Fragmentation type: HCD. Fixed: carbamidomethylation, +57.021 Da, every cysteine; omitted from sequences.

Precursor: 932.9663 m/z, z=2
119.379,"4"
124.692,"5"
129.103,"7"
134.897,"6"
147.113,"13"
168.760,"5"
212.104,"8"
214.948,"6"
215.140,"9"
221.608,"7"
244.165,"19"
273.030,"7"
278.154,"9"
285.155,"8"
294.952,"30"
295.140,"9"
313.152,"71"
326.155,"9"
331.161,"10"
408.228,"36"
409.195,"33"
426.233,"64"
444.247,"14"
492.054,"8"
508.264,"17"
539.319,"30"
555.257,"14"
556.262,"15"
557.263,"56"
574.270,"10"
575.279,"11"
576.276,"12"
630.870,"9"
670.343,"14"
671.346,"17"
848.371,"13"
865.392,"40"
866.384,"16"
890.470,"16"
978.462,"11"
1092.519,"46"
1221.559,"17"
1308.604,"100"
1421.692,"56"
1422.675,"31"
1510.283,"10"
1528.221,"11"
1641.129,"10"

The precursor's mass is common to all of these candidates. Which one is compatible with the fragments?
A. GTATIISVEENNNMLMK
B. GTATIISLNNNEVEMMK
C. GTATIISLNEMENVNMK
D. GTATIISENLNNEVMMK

Option D.

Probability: 99%
Assignments: y1 (147.113), y2 (278.154), y3 (409.195), y4 (508.264), y7 (865.392), y9 (1092.519), y10 (1221.559), y11 (1308.604), y12 (1421.692), b4 (331.161), b5 (444.247), y1-H2O (129.103), y7-NH3 (848.371), b3-H2O (212.104), b4-H2O (313.152), b5-H2O (426.233), b6-H2O (539.319), int. TI (215.140)